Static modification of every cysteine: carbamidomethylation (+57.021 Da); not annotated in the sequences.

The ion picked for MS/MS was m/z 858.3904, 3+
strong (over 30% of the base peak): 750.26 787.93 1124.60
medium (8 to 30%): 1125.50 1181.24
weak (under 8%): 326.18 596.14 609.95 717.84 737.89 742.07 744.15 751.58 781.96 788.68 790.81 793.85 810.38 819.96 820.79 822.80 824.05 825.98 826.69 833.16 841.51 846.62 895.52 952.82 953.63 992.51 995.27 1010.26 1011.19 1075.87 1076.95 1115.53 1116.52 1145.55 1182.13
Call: LVLPMDDSEPALNSLDDTRHS[Phospho]PA (tentative, 50%); or LVLPMDDSEPALNS[Phospho]LDDTRHSPA (speculative, 20%); or LVLPMDDS[Phospho]EPALNSLDDTRHSPA (speculative, 15%)
Protein: Sodium/hydrogen exchanger 6 (Slc9a6, A1L3P4); Protein's organism: Mus musculus; Measured neutral mass: 2572.149 Da
Matched peaks, taking the likeliest candidate: 717.84 = y19^3, 750.26 = y20^3, 825.98 = prec-H3PO4^3, 846.62 = y16-H3PO4^2, 895.52 = y16^2, 1010.26 = y18^2, 1124.60 = y20^2, 1181.24 = y21^2

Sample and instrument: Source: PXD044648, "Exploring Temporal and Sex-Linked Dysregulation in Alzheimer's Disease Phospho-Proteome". The origin of the sample is Mus musculus. Recorded for this sample: material: hippocampus; time: 9 months of age; extract: TiO2-enriched phosphopeptides. Protease for the digest: trypsin. Spectra from LTQ Orbitrap Elite, fragmentation method CID. Fragment tolerance: 0.5 m/z.